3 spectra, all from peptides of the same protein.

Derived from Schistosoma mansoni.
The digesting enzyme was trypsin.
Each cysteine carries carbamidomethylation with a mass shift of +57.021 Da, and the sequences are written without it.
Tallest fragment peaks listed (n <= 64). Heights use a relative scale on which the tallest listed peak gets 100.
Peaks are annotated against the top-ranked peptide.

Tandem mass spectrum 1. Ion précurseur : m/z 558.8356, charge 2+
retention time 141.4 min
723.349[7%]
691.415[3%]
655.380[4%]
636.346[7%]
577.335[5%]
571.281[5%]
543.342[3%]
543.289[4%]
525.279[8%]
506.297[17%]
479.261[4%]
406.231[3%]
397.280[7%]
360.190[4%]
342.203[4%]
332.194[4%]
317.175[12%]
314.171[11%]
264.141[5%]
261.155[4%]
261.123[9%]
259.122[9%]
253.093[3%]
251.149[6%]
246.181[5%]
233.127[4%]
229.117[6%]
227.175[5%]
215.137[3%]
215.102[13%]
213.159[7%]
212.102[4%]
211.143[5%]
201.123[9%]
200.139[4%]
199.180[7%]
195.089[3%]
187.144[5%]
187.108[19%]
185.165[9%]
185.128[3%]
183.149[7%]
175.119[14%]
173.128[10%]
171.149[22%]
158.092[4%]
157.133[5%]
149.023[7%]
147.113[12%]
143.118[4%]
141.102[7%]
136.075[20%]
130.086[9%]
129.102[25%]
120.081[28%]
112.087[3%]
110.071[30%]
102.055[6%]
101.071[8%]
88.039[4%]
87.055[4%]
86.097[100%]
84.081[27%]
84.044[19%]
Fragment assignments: 84.081 immonium K-NH3, 86.097 immonium L/I, 88.039 immonium D, 129.102 y1-H2O, 130.086 y1-NH3, 136.075 immonium Y, 147.113 y1, 171.149 a2, 246.181 y2, 314.171 b3, 342.203 DLL internal, 360.190 PYV internal, 506.297 y4, 577.335 y5
Sequence: VVDLLAPYVK (almost certain)

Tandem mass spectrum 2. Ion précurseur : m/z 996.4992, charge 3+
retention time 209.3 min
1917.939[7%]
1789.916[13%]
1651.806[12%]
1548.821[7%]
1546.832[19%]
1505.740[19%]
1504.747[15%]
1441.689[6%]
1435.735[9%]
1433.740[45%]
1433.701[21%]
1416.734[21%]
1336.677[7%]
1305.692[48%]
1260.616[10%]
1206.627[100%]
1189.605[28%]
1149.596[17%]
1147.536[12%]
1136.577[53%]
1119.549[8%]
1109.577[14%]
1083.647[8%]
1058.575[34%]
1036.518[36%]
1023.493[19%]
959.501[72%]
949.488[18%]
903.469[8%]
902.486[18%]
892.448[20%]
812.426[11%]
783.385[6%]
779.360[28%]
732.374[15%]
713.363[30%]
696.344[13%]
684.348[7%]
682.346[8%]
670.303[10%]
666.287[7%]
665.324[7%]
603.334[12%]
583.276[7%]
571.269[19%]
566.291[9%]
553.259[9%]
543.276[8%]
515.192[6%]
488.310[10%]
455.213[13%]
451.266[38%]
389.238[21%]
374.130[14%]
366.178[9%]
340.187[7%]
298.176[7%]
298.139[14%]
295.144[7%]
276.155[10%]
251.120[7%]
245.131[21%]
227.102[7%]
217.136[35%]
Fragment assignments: 217.136 a2, 245.131 b2, 276.155 y2, 298.139 PEA internal, 340.187 IPE internal, 366.178 LDH internal, 389.238 y3, 488.310 y4, 603.334 y5, 732.374 y6, 902.486 y8, 959.501 y9, 1023.493 b9, 1058.575 y10, 1119.549 b10-NH3, 1136.577 b10, 1189.605 y11, 1336.677 y12, 1433.701 b13, 1504.747 b14, 1505.740 b14 13C, 1651.806 b15
Sequence: MIINGELDHIPEAAFFMVGGIEDVLEK (almost certain)

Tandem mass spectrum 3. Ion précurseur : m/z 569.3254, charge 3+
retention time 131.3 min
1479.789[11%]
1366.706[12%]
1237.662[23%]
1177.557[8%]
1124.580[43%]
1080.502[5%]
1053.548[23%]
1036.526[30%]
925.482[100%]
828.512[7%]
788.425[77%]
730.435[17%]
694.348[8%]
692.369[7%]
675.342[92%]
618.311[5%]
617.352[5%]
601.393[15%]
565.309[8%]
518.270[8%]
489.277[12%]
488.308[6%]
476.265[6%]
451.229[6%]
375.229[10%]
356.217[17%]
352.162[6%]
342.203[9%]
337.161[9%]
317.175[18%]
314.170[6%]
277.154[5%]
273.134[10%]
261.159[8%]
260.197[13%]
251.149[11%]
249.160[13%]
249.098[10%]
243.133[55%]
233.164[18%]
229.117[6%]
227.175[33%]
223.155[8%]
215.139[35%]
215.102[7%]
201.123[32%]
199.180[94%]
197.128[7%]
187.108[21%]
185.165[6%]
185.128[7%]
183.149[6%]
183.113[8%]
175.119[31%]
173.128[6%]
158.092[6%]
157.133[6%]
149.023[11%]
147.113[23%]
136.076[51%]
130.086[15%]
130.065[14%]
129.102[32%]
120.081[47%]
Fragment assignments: 157.133 IA-CO internal, 158.092 y1-NH3, 173.128 TV-CO internal, 175.119 y1, 183.113 TV-H2O internal, 185.128 IA internal, 199.180 a2, 201.123 TV internal, 215.139 LE-CO internal, 223.155 HL-CO internal, 227.175 b2, 243.133 LE internal, 251.149 HL internal, 314.170 EIA internal, 337.161 AQH internal, 356.217 ILE internal, 489.277 y4, 518.270 y9-H2O++, 675.342 y6, 788.425 y7, 925.482 y8, 1053.548 y9, 1124.580 y10, 1237.662 y11, 1366.706 y12, 1479.789 y13
Sequence: LILEIAQHLGENTVR (almost certain)

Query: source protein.
ATP synthase subunit beta (A0A3Q0KEM2).

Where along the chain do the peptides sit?
LILEIAQHLGENTVR (84-98), VVDLLAPYVK (178-187), MIINGELDHIPEAAFFMVGGIEDVLEK (482-508).

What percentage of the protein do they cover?
10%, that is 52 of 517 residues.